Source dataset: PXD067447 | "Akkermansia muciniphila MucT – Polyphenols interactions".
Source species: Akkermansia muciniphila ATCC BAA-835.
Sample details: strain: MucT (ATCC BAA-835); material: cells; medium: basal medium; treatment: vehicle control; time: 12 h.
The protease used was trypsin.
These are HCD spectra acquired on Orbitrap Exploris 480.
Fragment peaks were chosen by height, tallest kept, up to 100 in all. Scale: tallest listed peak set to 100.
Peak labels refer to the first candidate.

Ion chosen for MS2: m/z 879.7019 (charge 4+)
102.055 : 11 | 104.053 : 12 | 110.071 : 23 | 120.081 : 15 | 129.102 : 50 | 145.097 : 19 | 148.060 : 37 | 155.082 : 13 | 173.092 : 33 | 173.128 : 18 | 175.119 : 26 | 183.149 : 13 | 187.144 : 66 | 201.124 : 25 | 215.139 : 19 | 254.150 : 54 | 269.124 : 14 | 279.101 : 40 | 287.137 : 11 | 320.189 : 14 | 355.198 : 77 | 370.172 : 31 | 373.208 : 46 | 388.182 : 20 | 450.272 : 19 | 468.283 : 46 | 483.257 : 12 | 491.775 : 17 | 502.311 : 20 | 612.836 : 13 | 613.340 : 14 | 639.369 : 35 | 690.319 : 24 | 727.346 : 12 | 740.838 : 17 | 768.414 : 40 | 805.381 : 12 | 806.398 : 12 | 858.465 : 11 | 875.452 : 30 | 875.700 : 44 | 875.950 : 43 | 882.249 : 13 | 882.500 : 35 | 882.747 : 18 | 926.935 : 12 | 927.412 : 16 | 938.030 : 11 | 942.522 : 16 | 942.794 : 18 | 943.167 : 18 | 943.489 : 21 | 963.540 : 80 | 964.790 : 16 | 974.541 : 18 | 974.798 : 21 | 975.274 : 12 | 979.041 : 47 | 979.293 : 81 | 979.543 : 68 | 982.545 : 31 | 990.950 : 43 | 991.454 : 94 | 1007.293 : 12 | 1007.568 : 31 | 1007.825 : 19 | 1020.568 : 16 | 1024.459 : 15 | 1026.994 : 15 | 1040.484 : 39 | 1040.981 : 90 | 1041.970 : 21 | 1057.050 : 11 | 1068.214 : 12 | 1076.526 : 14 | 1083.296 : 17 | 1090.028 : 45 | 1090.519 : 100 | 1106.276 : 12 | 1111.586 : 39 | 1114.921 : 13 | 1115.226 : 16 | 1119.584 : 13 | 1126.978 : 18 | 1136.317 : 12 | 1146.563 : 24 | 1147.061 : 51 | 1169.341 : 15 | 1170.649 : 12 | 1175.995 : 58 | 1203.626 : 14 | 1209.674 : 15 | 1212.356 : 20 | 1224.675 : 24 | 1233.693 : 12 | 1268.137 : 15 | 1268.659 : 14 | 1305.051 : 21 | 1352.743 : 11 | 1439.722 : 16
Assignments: 175.119 y1 +R; 502.311 y4 +AQK; 639.369 y5 +H; 320.189 y5 2+; 768.414 y6 +E; 982.545 y8 +TL; 491.775 y8 2+; 1111.586 y9 +E; 1224.675 y10 +L; 612.836 y10 2+; 690.319 b6; 805.381 b14 2+; 990.950 b19 2+; 1040.484 b20 2+ +V; 1090.028 b21 2+ +V; 1146.563 b22 2+ +I; 483.257 y8-NH3 2+; 875.452 precursor-NH3 4+; 102.055 Imm-E; 104.053 Imm-M; 110.071 Imm-H; 120.081 Imm-F; 613.340 y10 2+ 13C; 875.700 precursor-NH3 4+ 13C; 875.950 precursor-NH3 4+ 13C2; 991.454 b19 2+ 13C; 1040.981 b20 2+ 13C; 1147.061 b22 2+ 13C
Ranking:
- ASRPYDVDRDGFVMGEGAGVVILETLEHAQKR	highly likely, 90%
Modifications: none; Molecular formula: C152H243N45O49S; Precursor mass error: +4.5 ppm; Explained intensity: 33%; Bonds covered: 12 of 31; Protein match: 3-oxoacyl-[acyl-carrier-protein] synthase 2 (Amuc_1327, B2UKM8); Location: 220-251; Species: Akkermansia muciniphila; Residues the ladder does not order: A1-D6, V7-M14, G15-G19, T25-L26, A29-K31